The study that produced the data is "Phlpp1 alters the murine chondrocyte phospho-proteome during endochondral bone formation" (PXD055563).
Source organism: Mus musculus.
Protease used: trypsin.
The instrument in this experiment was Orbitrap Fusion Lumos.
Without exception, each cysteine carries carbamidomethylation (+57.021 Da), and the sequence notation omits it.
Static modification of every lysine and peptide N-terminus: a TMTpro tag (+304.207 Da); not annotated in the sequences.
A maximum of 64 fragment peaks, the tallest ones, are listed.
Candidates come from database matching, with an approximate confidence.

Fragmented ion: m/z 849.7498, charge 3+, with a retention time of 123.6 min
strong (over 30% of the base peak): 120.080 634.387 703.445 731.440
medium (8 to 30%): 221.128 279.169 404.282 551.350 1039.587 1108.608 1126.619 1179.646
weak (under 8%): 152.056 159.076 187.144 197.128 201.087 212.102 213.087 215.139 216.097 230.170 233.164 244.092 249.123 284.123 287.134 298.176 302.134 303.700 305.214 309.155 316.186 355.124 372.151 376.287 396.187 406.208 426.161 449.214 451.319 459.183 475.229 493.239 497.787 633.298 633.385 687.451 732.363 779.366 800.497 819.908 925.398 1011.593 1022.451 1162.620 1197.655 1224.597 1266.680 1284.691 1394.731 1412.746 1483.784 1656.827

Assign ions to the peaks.
279.169 = y2; 404.282 = b1; 551.350 = b2; 732.363 = b3; 1224.597 = b8; 634.387 = b3-H3PO4; 731.440 = b4-H3PO4; 1039.587 = b7-H3PO4; 1126.619 = b8-H3PO4; 1197.655 = b9-H3PO4; 1284.691 = b10-H3PO4; 1412.746 = b11-H3PO4; 1483.784 = b12-H3PO4; 376.287 = a1; 159.076 = SA internal; 187.144 = TL-CO internal; 197.128 = TL-H2O internal; 201.087 = AE internal; 212.102 = PN internal; 215.139 = TL internal; 216.097 = SQ internal; 221.128 = TF-CO internal; 244.092 = AGD internal; 249.123 = TF internal; 284.123 = AET-H2O internal; 287.134 = ASQ internal; 298.176 = TLT-H2O internal; 302.134 = AET internal; 309.155 = PPN internal; 316.186 = TLT internal; 372.151 = QAGD internal; 396.187 = PPNS internal; 406.208 = PPPN internal; 493.239 = PPPNS internal; 120.080 = imm. F; 305.214 = whole tag

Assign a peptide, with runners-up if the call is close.
VFT[Phospho]PPPNSASQAGDAETLTFI [99%]

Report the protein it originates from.
Intraflagellar transport protein 46 homolog (Ift46, Q9DB07), residues 281 to 301.

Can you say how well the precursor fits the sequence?
By calculation the m/z is 849.7495, which means an error of +0.4 ppm.